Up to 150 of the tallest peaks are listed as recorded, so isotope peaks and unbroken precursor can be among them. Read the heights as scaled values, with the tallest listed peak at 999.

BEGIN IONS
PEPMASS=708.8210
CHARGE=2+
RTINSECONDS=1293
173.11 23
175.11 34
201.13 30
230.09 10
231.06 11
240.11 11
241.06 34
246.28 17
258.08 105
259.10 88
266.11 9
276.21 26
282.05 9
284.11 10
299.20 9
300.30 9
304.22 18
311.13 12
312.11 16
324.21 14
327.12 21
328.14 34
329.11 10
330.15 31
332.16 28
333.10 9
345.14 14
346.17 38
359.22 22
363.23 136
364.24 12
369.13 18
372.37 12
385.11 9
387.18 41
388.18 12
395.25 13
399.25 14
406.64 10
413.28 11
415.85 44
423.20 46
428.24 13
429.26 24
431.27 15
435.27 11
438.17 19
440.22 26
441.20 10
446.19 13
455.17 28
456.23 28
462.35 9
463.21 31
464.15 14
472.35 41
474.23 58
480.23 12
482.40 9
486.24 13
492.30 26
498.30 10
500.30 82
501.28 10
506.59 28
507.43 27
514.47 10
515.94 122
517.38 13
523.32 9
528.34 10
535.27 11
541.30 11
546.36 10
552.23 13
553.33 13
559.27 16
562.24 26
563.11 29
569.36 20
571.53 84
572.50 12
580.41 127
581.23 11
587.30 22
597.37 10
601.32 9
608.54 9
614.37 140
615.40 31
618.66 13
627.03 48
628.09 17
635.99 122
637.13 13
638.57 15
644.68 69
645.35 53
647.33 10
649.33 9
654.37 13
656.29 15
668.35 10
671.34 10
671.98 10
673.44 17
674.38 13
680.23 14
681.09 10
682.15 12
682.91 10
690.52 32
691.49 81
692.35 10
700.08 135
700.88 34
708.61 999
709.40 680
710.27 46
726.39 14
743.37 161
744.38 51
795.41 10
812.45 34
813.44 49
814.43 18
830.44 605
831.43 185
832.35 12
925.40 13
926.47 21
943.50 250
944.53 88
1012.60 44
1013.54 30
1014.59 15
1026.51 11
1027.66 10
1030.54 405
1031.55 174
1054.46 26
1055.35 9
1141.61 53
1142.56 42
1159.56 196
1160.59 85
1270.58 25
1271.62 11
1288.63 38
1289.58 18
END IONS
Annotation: 175.11 y1, 276.21 y2, 363.23 y3, 500.30 y4, 614.37 y5, 743.37 y6, 830.44 y7, 943.50 y8, 1030.54 y9, 515.94 y9^2+, 1159.56 y10, 580.41 y10^2+, 1288.63 y11, 258.08 b3, 387.18 b4, 474.23 b5, 587.30 b6, 674.38 b7, 1054.46 b10, 346.17 y3-NH3, 726.39 y6-NH3, 812.45 y7-H2O, 813.44 y7-NH3, 925.40 y8-H2O, 926.47 y8-NH3, 1012.60 y9-H2O, 1270.58 y11-H2O, 635.99 y11-H2O^2+, 369.13 b4-H2O, 569.36 b6-H2O, 656.29 b7-H2O, 359.22 a4, 446.19 a5, 559.27 a6, 571.53 b11^2+ or y10-H2O^2+, 700.08 precursor-H2O^2+, 364.24 y3 13C, 388.18 b4 13C, 501.28 y4 13C, 615.40 y5 13C, 744.38 y6 13C, 814.43 y7-NH3 13C, 831.43 y7 13C, 944.53 y8 13C, 1031.55 y9 13C, 1055.35 b10 13C, 1160.59 y10 13C, 1289.58 y11 13C
Peptide: GAEESLSENHSTR (99%)
Calculated monoisotopic mass: 1415.6277 Da | Matched intensity: 52% | Cleavages seen: 11 of 12 | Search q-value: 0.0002 | Residues whose order the peaks leave open: G1-A2

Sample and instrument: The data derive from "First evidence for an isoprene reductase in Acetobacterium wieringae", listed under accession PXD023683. The sample: organism: enrichment culture (Acetobacterium wieringae and Comamonas sp.); material: cells; medium: H2/bicarbonate minimal medium; treatment: no isoprene; time: 10 days. Proteolysis: trypsin. Instrument and fragmentation method: Orbitrap Fusion Lumos, HCD. Fragment m/z values are accurate only to about 0.5.